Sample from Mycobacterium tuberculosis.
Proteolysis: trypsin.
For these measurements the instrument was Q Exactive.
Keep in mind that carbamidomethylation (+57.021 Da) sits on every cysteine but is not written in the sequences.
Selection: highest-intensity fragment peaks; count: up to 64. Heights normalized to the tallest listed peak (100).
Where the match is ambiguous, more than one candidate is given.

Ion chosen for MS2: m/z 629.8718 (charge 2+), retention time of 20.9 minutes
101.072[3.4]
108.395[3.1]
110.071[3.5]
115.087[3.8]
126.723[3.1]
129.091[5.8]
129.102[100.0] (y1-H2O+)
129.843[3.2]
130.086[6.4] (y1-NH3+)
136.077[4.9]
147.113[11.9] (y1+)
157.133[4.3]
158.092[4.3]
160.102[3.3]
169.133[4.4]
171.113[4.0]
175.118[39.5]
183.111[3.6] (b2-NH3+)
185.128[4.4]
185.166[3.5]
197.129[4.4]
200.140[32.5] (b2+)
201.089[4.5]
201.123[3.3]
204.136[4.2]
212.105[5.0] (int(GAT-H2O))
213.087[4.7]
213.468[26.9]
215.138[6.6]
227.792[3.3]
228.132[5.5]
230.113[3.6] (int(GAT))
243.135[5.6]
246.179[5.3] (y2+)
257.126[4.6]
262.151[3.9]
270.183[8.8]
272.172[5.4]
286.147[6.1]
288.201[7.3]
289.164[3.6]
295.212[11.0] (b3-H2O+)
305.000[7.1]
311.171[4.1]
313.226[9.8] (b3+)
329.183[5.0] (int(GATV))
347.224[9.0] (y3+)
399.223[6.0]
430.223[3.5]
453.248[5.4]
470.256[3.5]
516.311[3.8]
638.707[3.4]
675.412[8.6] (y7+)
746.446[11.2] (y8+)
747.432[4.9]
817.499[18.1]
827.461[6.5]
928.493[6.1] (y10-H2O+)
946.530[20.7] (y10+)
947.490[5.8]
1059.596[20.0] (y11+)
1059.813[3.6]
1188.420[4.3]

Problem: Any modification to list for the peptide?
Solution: Nope.

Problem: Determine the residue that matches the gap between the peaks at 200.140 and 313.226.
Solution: A gap of 113.086 fits leucine or isoleucine (L/I), residue mass 113.084.

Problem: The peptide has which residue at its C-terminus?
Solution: It is lysine (K).

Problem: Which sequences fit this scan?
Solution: {"AKLEAAGATVTVK": "near certain"}

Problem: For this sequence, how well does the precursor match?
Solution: Calculated m/z: 629.8719; error: -0.2 ppm.